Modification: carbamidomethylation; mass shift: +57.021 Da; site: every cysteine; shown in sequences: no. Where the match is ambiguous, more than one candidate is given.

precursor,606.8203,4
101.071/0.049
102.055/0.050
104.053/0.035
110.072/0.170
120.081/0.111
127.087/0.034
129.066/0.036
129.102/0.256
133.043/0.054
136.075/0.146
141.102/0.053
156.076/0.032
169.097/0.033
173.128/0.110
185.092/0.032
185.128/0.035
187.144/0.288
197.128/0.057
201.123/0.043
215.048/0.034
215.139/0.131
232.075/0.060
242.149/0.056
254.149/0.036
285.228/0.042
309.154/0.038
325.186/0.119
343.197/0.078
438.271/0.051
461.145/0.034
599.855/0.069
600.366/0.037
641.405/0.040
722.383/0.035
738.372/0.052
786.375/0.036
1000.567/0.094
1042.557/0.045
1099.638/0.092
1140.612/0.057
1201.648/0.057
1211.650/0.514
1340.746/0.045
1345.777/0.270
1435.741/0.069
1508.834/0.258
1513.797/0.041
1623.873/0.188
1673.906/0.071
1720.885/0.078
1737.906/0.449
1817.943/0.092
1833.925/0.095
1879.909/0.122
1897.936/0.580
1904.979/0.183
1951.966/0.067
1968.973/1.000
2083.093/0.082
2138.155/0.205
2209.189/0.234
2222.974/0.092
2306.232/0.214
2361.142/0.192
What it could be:
1. AGLTIACNDYFVVHM[+15.9949]KQKGKK - near certain, 99%
Mods: oxidation on M15
Elemental formula: C107H174N30O30S2
Monoisotopic mass: 2423.2454 Da
Source protein: Protein S100-A10 (S100A10, P60903)
Species: Homo sapiens
Neutral mass: 2423.252 Da
Residues whose order the peaks leave open: A1-G2, H14-K21
Peak assignments: 1000.567 is y8; 1099.638 is y9; 599.855 is y10²⁺; 1345.777 is y11; 1508.834 is y12; 1623.873 is y13; 1737.906 is y14; 1897.936 is y15; 1968.973 is y16; 129.066 is b2; 242.149 is b3; 343.197 is b4; 129.102 is y1-H2O; 1673.906 is y14-CH4SO; 1720.885 is y14-NH3; 1879.909 is y15-H2O; 1904.979 is y16-CH4SO; 1951.966 is y16-NH3; 325.186 is b4-H2O; 438.271 is b5-H2O; 101.071 is a2; 185.128 is int(IA); 187.144 is int(LT-CO); 197.128 is int(LT-H2O); 215.139 is int(LT); 232.075 is int(AC); 461.145 is int(ACND); 104.053 is immonium M; 110.072 is immonium H; 120.081 is immonium F; 133.043 is immonium C(cam); 136.075 is immonium Y

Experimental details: The sample is from Homo sapiens. No protease was added before measurement. Which instrument? Q Exactive.